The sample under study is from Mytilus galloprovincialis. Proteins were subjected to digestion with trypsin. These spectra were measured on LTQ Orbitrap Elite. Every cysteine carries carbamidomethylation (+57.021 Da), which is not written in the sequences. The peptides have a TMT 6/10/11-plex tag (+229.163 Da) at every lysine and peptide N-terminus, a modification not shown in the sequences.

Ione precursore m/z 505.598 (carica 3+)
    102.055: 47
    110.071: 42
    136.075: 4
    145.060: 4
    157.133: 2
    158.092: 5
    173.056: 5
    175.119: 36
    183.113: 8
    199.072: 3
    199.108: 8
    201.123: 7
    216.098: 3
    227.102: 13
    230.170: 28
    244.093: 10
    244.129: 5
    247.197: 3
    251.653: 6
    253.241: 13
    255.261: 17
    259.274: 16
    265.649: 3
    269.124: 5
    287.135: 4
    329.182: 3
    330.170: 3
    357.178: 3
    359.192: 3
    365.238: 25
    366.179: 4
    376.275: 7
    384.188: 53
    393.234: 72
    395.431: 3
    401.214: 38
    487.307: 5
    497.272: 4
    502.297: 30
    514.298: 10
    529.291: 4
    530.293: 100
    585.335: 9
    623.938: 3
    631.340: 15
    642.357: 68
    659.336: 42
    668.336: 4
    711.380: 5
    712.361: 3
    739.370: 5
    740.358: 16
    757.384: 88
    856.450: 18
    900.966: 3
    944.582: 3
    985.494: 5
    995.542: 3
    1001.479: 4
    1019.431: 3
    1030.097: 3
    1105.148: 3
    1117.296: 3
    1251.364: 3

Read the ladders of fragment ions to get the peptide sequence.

Precursor m/z 505.598, charge 3+, neutral mass 1513.772 Da.

y ions in order from the C-terminus, measured from water plus a proton (19.018):
y1 175.119: +156.101 = R
y3 401.214: +226.095 = a mass that would fit E + P
y4 514.298: +113.084 = L/I
y5 585.335: +71.037 = A
y6 642.357: +57.022 = G
y7 757.384: +115.027 = a mass that would fit D
y8 856.450: +99.066 = V
y9 985.494: +129.044 = E
What remains between the final y ion and the whole peptide (MH+)? 529.29 = a mass that would fit H + Y, or N + W, after taking off the terminal +229.16

In the b series, reading runs from the N-terminus and begins at a proton (1.007):
b1 393.234: +392.227 = Y with the terminal +229.16
b2 530.293: +137.059 = H
b3 659.336: +129.043 = E
b 1001.479: +342.143 = an unread stretch

Result: YHEV(115.027 Da)GAL(226.095 Da)R, incomplete where a mass is shown. Any L could be I.

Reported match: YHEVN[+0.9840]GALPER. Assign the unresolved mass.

115.027 Da is N[+0.9840], whose residues add up to 115.027.
226.095 Da is PE, whose residues add up to 226.095.
Calculated mass 1513.773 Da; observed 1513.772 Da.

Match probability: 99%
Labelled peaks:
530.293 b(2)+
757.384 y(7)+
393.234 b(1)+
642.357 y(6)+
384.188 y(3)-NH3+
102.055 imm E
659.336 b(3)+
110.071 imm H
401.214 y(3)+
175.119 y(1)+
502.297 a(2)+
230.170 cleaved tag
365.238 a(1)+
856.450 y(8)+
740.358 y(7)-NH3+
631.340 a(3)+
227.102 int. PE
244.093 int. N[+0.9840]GA
514.298 y(4)+
585.335 y(5)+
199.108 int. PE-CO
739.370 y(7)-H2O+
173.056 int. N[+0.9840]G
985.494 y(9)+
158.092 y(1)-NH3+
287.135 y(2)-NH3+
497.272 y(4)-NH3+
145.060 int. N[+0.9840]G-CO
1001.479 b(7)+
366.179 int. HEV
136.075 imm Y
330.170 b(3)++
265.649 b(2)++
357.178 int. N[+0.9840]GAL